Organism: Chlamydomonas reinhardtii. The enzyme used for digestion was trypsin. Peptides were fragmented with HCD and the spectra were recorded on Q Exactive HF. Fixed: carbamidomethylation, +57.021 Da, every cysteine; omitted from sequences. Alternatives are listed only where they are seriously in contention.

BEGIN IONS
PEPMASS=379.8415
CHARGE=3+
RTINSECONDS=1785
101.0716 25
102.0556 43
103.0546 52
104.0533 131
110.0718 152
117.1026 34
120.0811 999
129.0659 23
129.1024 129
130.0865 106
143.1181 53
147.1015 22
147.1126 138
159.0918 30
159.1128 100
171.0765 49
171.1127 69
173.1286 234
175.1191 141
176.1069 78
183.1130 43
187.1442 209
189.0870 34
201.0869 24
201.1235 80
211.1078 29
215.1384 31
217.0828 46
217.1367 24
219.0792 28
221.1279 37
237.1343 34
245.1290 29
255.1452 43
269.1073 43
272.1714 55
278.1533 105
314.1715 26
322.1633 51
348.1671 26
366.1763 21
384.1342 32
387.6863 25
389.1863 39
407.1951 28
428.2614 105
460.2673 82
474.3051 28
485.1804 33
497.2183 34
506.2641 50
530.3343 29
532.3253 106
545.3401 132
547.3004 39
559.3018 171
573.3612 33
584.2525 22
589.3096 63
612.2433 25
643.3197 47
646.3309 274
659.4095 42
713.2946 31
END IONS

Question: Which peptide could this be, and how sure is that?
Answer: FTDMHVEMK
Confidence in the match: 0.99
Next best: nothing close

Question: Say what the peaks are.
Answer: imm(E) = 102.0556, imm(M) = 104.0533, imm(H) = 110.0718, imm(F) = 120.0811, y1-H2O = 129.1024, y1-NH3 = 130.0865, y1 = 147.1126, a2 = 221.1279, y2 = 278.1533, y5²⁺ = 322.1633, int HVE-H2O = 348.1671, int HVE = 366.1763, int DMH = 384.1342, y6²⁺ = 387.6863, y3-H2O = 389.1863, y3 = 407.1951, int TDMH = 485.1804, int MHVE = 497.2183, y4 = 506.2641, y5 = 643.3197

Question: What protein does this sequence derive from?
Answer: Dynein light chain (LC10, A8J5C4), residues 23 to 31.